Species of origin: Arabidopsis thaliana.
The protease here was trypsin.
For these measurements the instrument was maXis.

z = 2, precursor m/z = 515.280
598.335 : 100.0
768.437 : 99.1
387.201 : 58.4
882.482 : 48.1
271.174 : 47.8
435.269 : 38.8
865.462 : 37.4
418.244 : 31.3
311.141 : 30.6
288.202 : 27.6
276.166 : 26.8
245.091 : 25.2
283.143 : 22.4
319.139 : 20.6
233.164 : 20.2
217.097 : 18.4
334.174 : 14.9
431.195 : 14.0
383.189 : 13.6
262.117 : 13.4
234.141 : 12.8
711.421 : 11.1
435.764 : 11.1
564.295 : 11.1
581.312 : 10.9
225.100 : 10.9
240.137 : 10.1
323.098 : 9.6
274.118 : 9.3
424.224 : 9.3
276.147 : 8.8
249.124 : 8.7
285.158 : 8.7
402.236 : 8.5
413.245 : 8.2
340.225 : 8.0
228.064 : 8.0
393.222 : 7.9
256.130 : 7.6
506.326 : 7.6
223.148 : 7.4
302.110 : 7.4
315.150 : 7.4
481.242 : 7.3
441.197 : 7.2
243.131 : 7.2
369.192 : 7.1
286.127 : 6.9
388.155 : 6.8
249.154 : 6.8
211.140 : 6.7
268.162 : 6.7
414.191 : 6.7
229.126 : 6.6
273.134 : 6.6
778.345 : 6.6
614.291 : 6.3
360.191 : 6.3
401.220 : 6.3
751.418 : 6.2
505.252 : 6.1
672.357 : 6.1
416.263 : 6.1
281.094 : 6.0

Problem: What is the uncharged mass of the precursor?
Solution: 1028.545 Da. Working: subtract the proton mass 1.00728 from the m/z, then multiply by 2.

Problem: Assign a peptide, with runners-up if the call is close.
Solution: {"FNGLYFLR": "99%"}

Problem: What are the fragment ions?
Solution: y4 at 598.34, y6 at 768.44, y7 at 882.48, y2-NH3 at 271.17, y3 at 435.27, y7-NH3 at 865.46, y3-NH3 at 418.24, int. YF at 311.14, y2 at 288.20, b2-NH3 at 245.09, int. YF-CO at 283.14, b3 at 319.14, int. GLY at 334.17, b2 at 262.12, y5 at 711.42, y4-NH3 at 581.31, int. LYF at 424.22, b3-NH3 at 302.11, int. GLYF at 481.24, y6-NH3 at 751.42

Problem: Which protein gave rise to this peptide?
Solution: Protein trichome birefringence-like 39 (TBL39, Q9SIN2), residues 102 to 109; it is shared, with other genes numbering 3.

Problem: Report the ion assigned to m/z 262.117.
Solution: The ion at m/z 262.117 is b2, corresponding to the first 2 residues (FN), charge 1+.

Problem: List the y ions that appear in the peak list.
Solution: y2, y3, y4, y5, y6 and y7.